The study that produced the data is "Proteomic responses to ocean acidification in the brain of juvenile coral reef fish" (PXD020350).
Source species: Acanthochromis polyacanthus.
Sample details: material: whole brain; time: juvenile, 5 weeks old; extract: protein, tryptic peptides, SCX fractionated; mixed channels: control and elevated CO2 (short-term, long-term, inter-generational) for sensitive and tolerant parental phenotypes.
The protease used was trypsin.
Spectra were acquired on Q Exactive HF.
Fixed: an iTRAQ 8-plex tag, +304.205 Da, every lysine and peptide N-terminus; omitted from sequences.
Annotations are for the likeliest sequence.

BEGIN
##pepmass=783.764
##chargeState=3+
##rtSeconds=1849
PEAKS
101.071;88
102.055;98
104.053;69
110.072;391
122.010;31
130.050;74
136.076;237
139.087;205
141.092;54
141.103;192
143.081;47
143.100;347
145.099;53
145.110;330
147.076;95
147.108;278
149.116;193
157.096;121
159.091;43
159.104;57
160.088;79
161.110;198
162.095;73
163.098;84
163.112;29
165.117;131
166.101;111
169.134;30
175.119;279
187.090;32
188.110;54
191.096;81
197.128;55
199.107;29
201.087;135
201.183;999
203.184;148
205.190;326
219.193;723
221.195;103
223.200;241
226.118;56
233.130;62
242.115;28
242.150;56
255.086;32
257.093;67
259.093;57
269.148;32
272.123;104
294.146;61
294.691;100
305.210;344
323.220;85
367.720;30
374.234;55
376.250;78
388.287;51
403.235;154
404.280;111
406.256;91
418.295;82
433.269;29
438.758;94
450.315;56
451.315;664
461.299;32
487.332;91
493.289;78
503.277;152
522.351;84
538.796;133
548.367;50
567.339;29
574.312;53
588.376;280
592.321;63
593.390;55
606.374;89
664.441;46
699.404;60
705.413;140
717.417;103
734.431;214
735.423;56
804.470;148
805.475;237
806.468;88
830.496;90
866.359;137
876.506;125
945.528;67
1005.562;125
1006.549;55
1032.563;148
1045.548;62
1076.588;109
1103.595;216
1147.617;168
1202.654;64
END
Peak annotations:
101.071 Q immonium
102.055 E immonium
110.072 H immonium
242.150 internal AAV
272.123 internal AAE
294.691 y2^2
305.210 intact tag
406.256 b1
451.315 y1
493.289 b2
588.376 y2
606.374 b3
699.404 y3-H2O
717.417 y3
734.431 b4
805.475 b5
830.496 y4
876.506 b6
945.528 y5
1032.563 y6
1076.588 b8
1103.595 y7
1147.617 b9
1202.654 y8
Leading candidate: TSLQAAEAAVASDLEHK [99%]
Formula: C87[13C]14H169N27[15N]2O34
Theoretical neutral mass: 2348.2797 Da
Matched intensity: 30%
Cleavages seen: 15 of 16
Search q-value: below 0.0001
Source protein: Furry homolog b (Drosophila) (A0A3Q1GJ67)
Protein's organism: Acanthochromis polyacanthus
Observed mass: 2348.270 Da
Order taken from the database: E7-A8